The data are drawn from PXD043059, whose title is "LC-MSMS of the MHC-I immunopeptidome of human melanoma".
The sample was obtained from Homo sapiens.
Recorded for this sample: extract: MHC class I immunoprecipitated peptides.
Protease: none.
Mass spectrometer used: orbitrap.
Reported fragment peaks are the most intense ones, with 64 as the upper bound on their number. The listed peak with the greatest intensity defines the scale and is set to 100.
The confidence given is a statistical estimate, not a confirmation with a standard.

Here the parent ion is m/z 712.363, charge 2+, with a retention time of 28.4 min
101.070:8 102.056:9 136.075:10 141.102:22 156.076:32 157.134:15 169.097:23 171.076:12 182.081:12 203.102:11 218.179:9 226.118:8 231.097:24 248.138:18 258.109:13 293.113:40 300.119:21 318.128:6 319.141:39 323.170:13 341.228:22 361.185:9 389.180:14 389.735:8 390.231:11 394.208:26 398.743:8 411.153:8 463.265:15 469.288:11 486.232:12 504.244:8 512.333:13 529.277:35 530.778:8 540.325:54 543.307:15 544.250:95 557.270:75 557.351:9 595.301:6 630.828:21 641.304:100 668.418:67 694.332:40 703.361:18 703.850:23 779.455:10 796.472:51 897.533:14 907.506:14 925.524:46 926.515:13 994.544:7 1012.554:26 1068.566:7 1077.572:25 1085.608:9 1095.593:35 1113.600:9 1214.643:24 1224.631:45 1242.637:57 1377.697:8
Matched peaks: 668.418 b6; 1242.637 b11; 540.325 b5; 796.472 b7; 925.524 b8; 1224.631 b11-H2O; 293.113 y2-H2O; 1095.593 b10-H2O; 1012.554 b9; 1214.643 a11; 231.097 int(TE); 703.850 precursor-NH3 2+; 341.228 b3; 300.119 int(EST-H2O); 703.361 precursor-H2O 2+; 463.265 b8 2+; 157.134 a2; 907.506 b8-H2O; 258.109 int(QE); 512.333 a5; 182.081 y1; 203.102 int(TE-CO); 469.288 b4; 390.231 b7-NH3 2+; 779.455 b7-NH3; 136.075 immonium Y; 1113.600 b10; 102.056 immonium E; 1085.608 a10; 389.735 b7-H2O 2+; 101.070 immonium Q; 398.743 b7 2+; 994.544 b9-H2O; 318.128 int(EST)
Call: ALRQAKQESTEY (confidence 99%)
Modified residues: none
Chemical formula: C60H98N18O22
Calculated mass: 1422.7103 Da
Intensity explained: 51%
Bonds covered: 9 of 11
Precursor neutral mass: 1422.711 Da